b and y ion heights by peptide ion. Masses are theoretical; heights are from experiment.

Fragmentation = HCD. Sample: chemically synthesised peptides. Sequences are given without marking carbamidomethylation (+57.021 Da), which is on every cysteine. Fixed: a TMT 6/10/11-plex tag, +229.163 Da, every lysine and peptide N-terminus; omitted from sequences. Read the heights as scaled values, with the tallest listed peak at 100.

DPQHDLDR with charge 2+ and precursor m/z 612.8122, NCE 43
| 175.119 | 72 | [y1]
| 290.146 | 6 | [y2]
| 345.197 | 90 | [b1]
| 354.187 | 10 | [b4++]
| 403.230 | 44 | [y3]
| 411.701 | 27 | [b5++]
| 442.250 | 4 | [b2]
| 518.257 | 10 | [y4]
| 570.308 | 25 | [b3]
| 655.316 | 9 | [y5]
| 822.394 | 14 | [b5]
| 880.427 | 100 | [y7]
| 1050.505 | 7 | [b7]

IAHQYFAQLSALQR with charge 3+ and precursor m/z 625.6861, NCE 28
| 175.119 | 6 | [y1]
| 276.179 | 5 | [b3++]
| 303.178 | 4 | [y2]
| 340.208 | 100 | [b4++]
| 408.240 | 10 | [y7++]
| 414.291 | 7 | [b2]
| 416.262 | 6 | [y3]
| 421.740 | 77 | [b5++]
| 487.299 | 12 | [y4]
| 495.274 | 45 | [b6++]
| 517.293 | 2 | [y9++]
| 530.792 | 36 | [b7++]
| 551.350 | 36 | [b3]
| 574.331 | 46 | [y5]
| 594.822 | 46 | [b8++]
| 598.825 | 2 | [y10++]
| 651.364 | 16 | [b9++]
| 662.854 | 2 | [y11++]
| 679.409 | 8 | [b4]
| 687.415 | 34 | [y6]
| 694.880 | 6 | [b10++]
| 730.398 | 1 | [b11++]
| 815.473 | 30 | [y7]
| 842.472 | 5 | [b5]
| 886.510 | 40 | [y8]
| 989.541 | 2 | [b6]
| 1033.579 | 30 | [y9]
| 1060.578 | 4 | [b7]
| 1196.642 | 13 | [y10]

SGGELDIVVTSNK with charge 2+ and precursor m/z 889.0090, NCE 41
| 317.202 | 13 | [b1]
| 374.224 | 6 | [b2]
| 376.276 | 15 | [y1]
| 431.245 | 9 | [b3]
| 490.319 | 9 | [y2]
| 560.288 | 32 | [b4]
| 577.351 | 13 | [y3]
| 673.372 | 9 | [b5]
| 678.398 | 16 | [y4]
| 777.467 | 10 | [y5]
| 788.399 | 100 | [b6]
| 876.535 | 6 | [y6]
| 901.483 | 25 | [b7]
| 989.619 | 3 | [y7]
| 1000.551 | 15 | [b8]
| 1099.620 | 5 | [b9]
| 1104.646 | 1 | [y8]

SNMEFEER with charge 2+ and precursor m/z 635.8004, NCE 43
| 175.119 | 100 | [y1]
| 304.162 | 79 | [y2]
| 317.202 | 18 | [b1]
| 355.161 | 2 | [y5++]
| 431.245 | 44 | [b2]
| 433.204 | 5 | [y3]
| 562.286 | 37 | [b3]
| 580.273 | 21 | [y4]
| 691.328 | 69 | [b4]
| 709.315 | 4 | [y5]
| 838.397 | 17 | [b5]
| 840.356 | 5 | [y6]
| 954.399 | 4 | [y7]
| 967.439 | 10 | [b6]
| 1096.482 | 7 | [b7]

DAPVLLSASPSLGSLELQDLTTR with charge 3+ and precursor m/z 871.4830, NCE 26
| 725.440 | 50 | [b5]
| 765.412 | 75 | [y14++]
| 838.524 | 50 | [b6]
| 846.468 | 25 | [y7]
| 975.511 | 25 | [y8]
| 996.593 | 25 | [b8]
| 1083.625 | 100 | [b9]
| 1232.648 | 75 | [y11]
| 1529.817 | 75 | [y14]

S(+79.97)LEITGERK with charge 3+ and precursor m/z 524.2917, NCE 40
| 266.692 | 46 | [y2++]
| 331.213 | 5 | [y3++]
| 359.724 | 20 | [y4++]
| 376.276 | 70 | [y1]
| 397.169 | 22 | [b1]
| 410.248 | 22 | [y5++]
| 466.790 | 100 | [y6++]
| 531.311 | 31 | [y7++]
| 587.853 | 41 | [y8++]
| 598.300 | 6 | [b8++]
| 639.295 | 45 | [b3]
| 718.441 | 4 | [y4]
| 752.379 | 11 | [b4]
| 819.489 | 9 | [y5]
| 932.573 | 3 | [y6]

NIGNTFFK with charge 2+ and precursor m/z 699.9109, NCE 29
| 344.213 | 76 | [b1]
| 376.276 | 50 | [y1]
| 457.297 | 72 | [b2]
| 514.319 | 24 | [b3]
| 523.344 | 32 | [y2]
| 628.362 | 25 | [b4]
| 670.413 | 39 | [y3]
| 729.409 | 29 | [b5]
| 771.460 | 27 | [y4]
| 876.478 | 24 | [b6]
| 885.503 | 21 | [y5]
| 942.525 | 100 | [y6]
| 1023.546 | 26 | [b7]
| 1055.609 | 54 | [y7]

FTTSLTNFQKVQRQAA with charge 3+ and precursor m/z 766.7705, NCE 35
| 161.092 | 8 | [y2]
| 289.151 | 8 | [y3]
| 377.239 | 100 | [b1]
| 445.252 | 34 | [y4]
| 478.286 | 39 | [b2]
| 515.322 | 12 | [y7++]
| 573.310 | 42 | [y5]
| 579.334 | 47 | [b3]
| 652.885 | 21 | [y9++]
| 666.366 | 78 | [b4]
| 672.379 | 45 | [y6]
| 709.907 | 26 | [y10++]
| 760.431 | 18 | [y11++]
| 779.450 | 62 | [b5]
| 813.966 | 55 | [b10++]
| 816.973 | 13 | [y12++]
| 860.489 | 24 | [y13++]
| 863.501 | 30 | [b11++]
| 880.498 | 29 | [b6]
| 911.013 | 21 | [y14++]
| 927.530 | 30 | [b12++]
| 961.536 | 50 | [y15++]
| 994.541 | 28 | [b7]
| 1005.580 | 4 | [b13++]
| 1029.637 | 22 | [y7]
| 1141.609 | 12 | [b8]
| 1157.695 | 16 | [y8]
| 1269.668 | 7 | [b9]
| 1304.764 | 8 | [y9]
| 1418.807 | 11 | [y10]
| 1519.854 | 7 | [y11]

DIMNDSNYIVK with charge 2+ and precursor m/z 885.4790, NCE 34
| 345.197 | 72 | [b1]
| 376.276 | 100 | [y1]
| 458.281 | 46 | [b2]
| 475.344 | 62 | [y2]
| 588.428 | 32 | [y3]
| 589.322 | 28 | [b3]
| 703.365 | 17 | [b4]
| 751.492 | 17 | [y4]
| 818.392 | 73 | [b5]
| 865.534 | 9 | [y5]
| 905.424 | 13 | [b6]
| 952.567 | 51 | [y6]
| 1019.467 | 25 | [b7]
| 1067.593 | 11 | [y7]
| 1181.636 | 17 | [y8]
| 1182.530 | 40 | [b8]
| 1295.614 | 36 | [b9]
| 1312.677 | 19 | [y9]
| 1394.682 | 26 | [b10]
| 1425.761 | 8 | [y10]

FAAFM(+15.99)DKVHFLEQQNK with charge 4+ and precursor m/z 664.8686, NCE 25
| 373.722 | 14 | [y4++]
| 376.276 | 29 | [y1]
| 490.319 | 71 | [y2]
| 507.948 | 43 | [b9+++]
| 556.971 | 57 | [b10+++]
| 594.665 | 71 | [b11+++]
| 618.377 | 57 | [y3]
| 637.680 | 100 | [b12+++]
| 643.354 | 14 | [b7++]
| 680.366 | 86 | [b13+++]
| 692.889 | 14 | [b8++]
| 723.052 | 71 | [b14+++]
| 746.436 | 43 | [y4]
| 761.066 | 29 | [b15+++]
| 761.418 | 57 | [b9++]
| 875.478 | 43 | [y5]
| 891.494 | 14 | [b11++]
| 956.016 | 29 | [b12++]
| 988.562 | 14 | [y6]

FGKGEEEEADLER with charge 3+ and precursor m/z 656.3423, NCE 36
| 175.119 | 98 | [y1]
| 304.162 | 6 | [y2]
| 377.239 | 14 | [b1]
| 396.263 | 7 | [b3++]
| 417.246 | 100 | [y3]
| 424.773 | 4 | [b4++]
| 434.260 | 4 | [b2]
| 489.295 | 19 | [b5++]
| 532.273 | 5 | [y4]
| 553.816 | 20 | [b6++]
| 603.310 | 17 | [y5]
| 618.337 | 25 | [b7++]
| 682.859 | 28 | [b8++]
| 718.377 | 10 | [b9++]
| 732.352 | 9 | [y6]
| 767.383 | 7 | [y11++]
| 775.891 | 83 | [b10++]
| 795.894 | 11 | [y12++]
| 832.433 | 6 | [b11++]
| 861.395 | 8 | [y7]
| 896.954 | 14 | [b12++]
| 990.437 | 6 | [y8]
| 1119.480 | 1 | [y9]
| 1176.501 | 6 | [y10]

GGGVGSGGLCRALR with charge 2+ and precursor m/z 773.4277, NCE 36
| 175.119 | 100 | [y1]
| 287.192 | 14 | [b1]
| 288.203 | 19 | [y2]
| 344.213 | 11 | [b2]
| 359.240 | 19 | [y3]
| 401.235 | 11 | [b3]
| 500.303 | 23 | [b4]
| 557.324 | 13 | [b5]
| 594.311 | 15 | [b11++]
| 629.830 | 9 | [b12++]
| 630.336 | 11 | [y13++]
| 644.357 | 12 | [b6]
| 675.372 | 6 | [y5]
| 686.372 | 30 | [b13++]
| 701.378 | 10 | [b7]
| 758.399 | 21 | [b8]
| 871.484 | 19 | [b9]
| 1031.514 | 8 | [b10]
| 1046.552 | 9 | [y10]
| 1145.621 | 9 | [y11]
| 1187.615 | 14 | [b11]
| 1258.652 | 7 | [b12]
| 1259.664 | 11 | [y13]